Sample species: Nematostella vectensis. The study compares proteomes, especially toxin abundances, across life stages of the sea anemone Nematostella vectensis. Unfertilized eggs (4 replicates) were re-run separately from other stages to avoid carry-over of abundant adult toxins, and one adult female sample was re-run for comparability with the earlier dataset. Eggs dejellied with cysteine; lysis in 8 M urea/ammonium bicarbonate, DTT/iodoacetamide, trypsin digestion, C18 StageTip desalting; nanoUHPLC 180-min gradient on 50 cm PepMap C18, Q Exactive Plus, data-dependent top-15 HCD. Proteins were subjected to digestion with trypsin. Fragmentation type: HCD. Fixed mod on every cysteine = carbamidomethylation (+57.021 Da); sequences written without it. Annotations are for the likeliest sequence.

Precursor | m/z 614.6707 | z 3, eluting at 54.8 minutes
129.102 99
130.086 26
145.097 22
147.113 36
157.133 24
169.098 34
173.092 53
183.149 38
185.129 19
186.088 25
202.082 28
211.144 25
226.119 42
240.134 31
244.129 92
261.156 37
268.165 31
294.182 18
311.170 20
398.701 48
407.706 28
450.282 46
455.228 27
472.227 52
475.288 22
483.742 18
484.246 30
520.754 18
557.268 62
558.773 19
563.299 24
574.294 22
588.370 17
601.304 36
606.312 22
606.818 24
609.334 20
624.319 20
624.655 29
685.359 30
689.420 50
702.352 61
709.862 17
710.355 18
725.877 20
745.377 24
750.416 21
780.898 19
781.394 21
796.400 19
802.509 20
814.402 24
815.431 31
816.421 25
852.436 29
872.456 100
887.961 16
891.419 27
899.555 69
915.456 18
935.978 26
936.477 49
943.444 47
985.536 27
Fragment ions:
  147.113 y1
  261.156 y2
  475.288 y4
  588.370 y5
  689.420 y6
  802.509 y7
  899.555 y8
  450.282 y8^2+
  557.268 b5
  685.359 b6
  814.402 b7
  407.706 b7^2+
  943.444 b8
  472.227 b8^2+
  520.754 b9^2+
  129.102 y1-H2O
  130.086 y1-NH3
  244.129 y2-NH3
  796.400 b7-H2O
  398.701 b7-H2O^2+
  725.877 b13-H2O^2+
  915.456 a8
Possible peptides:
  RPTSDKEEPLTLTLNK 99%
Mods: none
Monoisotopic mass: 1840.9894 Da
Mass error: +0.4 ppm
Protein: Calponin-homology (CH) domain-containing protein (NEMVEDRAFT_v1g239614, A7RNL3)
Protein positions: 2547-2562
Precursor neutral mass: 1840.990 Da
Order not shown by the fragments: R1-D5, T13-L14